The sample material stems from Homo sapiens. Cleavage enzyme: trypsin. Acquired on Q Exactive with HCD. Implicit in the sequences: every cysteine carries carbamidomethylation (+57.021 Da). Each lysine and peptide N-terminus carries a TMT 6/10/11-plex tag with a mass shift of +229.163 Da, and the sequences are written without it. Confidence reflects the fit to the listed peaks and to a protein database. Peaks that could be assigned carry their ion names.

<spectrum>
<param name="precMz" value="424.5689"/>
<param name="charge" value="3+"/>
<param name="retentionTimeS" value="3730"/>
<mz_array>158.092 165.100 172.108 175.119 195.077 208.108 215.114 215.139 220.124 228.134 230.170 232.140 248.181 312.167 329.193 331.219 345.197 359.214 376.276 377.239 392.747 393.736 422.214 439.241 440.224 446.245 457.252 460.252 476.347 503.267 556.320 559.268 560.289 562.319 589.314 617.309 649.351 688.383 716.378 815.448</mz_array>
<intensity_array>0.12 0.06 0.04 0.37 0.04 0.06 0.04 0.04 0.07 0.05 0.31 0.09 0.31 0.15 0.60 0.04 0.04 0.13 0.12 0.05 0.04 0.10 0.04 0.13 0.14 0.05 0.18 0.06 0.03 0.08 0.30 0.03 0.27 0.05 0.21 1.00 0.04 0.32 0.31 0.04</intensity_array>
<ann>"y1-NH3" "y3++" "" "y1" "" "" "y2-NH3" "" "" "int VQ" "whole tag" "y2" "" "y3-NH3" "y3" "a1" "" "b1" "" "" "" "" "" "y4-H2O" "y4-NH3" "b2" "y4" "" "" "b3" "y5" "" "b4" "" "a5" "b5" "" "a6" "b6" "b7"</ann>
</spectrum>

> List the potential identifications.
ESGGGVVQPGR (99%)

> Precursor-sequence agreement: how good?
The m/z calculates to 424.5684, so the error is +1.3 ppm.